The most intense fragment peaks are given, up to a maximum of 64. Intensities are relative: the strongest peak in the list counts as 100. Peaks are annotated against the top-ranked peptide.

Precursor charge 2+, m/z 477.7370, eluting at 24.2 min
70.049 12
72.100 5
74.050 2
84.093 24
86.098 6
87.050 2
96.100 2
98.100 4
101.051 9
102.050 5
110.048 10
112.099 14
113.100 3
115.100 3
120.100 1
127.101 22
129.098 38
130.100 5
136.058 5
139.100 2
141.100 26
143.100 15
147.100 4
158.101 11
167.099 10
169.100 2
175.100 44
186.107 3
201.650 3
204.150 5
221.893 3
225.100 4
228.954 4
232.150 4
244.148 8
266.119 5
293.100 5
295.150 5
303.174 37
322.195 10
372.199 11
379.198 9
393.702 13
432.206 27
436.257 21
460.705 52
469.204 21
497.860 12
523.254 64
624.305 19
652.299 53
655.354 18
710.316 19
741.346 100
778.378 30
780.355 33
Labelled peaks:
303.174  y2
741.346  y6
523.254  b4
652.299  b5
780.355  b6
624.305  a5
Interpretation: (cam)-RPPDEQR [70%]

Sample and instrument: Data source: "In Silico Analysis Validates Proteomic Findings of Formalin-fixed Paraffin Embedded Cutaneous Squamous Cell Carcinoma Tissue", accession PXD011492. The biological material was derived from Homo sapiens. Proteins were digested with trypsin. Spectra from LTQ Orbitrap.